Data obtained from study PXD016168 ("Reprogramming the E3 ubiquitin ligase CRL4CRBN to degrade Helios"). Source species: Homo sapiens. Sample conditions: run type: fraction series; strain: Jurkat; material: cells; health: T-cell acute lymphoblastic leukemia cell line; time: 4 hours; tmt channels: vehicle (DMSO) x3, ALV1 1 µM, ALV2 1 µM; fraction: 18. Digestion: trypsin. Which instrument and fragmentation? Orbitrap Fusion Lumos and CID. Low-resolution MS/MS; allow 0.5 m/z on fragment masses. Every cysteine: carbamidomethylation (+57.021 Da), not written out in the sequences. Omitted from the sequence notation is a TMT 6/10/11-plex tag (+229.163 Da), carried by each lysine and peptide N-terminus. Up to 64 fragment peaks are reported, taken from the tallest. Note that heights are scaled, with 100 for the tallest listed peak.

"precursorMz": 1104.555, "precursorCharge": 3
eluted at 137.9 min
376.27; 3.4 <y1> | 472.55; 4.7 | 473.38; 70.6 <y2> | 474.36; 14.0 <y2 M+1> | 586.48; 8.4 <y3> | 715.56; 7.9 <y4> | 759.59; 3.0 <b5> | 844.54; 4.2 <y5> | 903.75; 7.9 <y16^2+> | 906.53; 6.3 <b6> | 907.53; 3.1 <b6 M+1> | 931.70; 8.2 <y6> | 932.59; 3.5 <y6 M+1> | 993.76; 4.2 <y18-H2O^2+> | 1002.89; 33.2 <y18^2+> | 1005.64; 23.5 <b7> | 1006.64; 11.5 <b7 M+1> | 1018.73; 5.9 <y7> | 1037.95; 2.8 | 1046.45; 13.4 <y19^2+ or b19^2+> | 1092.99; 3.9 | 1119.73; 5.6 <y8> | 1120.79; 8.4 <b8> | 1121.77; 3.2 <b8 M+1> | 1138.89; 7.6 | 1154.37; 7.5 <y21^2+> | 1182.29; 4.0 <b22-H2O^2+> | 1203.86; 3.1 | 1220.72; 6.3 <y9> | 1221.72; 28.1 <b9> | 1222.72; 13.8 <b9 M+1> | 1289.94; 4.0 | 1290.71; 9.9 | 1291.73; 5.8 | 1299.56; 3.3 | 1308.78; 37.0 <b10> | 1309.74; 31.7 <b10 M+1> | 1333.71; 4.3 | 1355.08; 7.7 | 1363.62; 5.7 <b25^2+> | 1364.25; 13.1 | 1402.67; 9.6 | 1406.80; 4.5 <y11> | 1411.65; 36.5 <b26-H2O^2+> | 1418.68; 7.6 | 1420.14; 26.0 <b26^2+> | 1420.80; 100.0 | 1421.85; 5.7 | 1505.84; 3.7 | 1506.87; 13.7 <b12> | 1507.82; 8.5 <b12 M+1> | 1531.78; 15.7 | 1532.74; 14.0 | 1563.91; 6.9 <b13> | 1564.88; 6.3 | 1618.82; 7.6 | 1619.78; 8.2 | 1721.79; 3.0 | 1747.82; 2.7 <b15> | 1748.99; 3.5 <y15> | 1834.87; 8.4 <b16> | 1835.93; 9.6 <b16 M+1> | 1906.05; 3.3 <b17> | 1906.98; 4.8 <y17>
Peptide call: VVDESFVDTSPTGPSSADATTSSEELPK
Chance of being right: 99%
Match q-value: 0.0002; Source protein: DNA-directed RNA polymerase III subunit RPC8 (POLR3H, Q9Y535); Location: 152-179; Precursor neutral mass: 3310.643 Da; Order taken from the database: V1-S5, P14-S15, D18-A19